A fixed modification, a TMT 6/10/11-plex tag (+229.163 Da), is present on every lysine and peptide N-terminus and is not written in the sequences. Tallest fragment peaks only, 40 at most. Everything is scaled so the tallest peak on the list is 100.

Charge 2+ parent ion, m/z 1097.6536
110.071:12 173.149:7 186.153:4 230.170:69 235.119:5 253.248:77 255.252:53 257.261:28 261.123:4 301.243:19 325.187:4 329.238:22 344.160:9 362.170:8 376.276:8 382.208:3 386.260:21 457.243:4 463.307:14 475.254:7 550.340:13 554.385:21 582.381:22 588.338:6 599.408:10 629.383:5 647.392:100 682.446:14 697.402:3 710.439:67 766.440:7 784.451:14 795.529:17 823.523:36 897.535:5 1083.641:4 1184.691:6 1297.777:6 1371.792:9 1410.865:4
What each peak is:
647.392  y4
230.170  whole tag
710.439  b5
823.523  b6
329.238  b1
582.381  b4
386.260  b2
554.385  a4
301.243  a1
795.529  a6
682.446  a5
463.307  y2
784.451  y5
550.340  y3
110.071  imm H
1371.792  y10
344.160  PYT-H2O internal
362.170  PYT internal
376.276  y1
766.440  y5-H2O
475.254  LPYT internal
1297.777  b10
588.338  PYTLL internal
1184.691  b9
235.119  HP internal
629.383  y4-H2O
897.535  y6
325.187  PVQ internal
261.123  PY internal
1410.865  b11
1083.641  b8
382.208  GPVQ internal
Proposed sequence: VGPVQLPYTLLHPSSK
Probability correct: 99%
Error: -0.0 ppm
Matched intensity: 75%
Bond coverage: 13 of 15
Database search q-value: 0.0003
Neutral mass: 2193.293 Da

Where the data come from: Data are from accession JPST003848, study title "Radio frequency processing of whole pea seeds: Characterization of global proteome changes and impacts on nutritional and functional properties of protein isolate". Source species: Lathyrus oleraceus subsp. oleraceus. The digestion used trypsin. The instrument used was Q Exactive.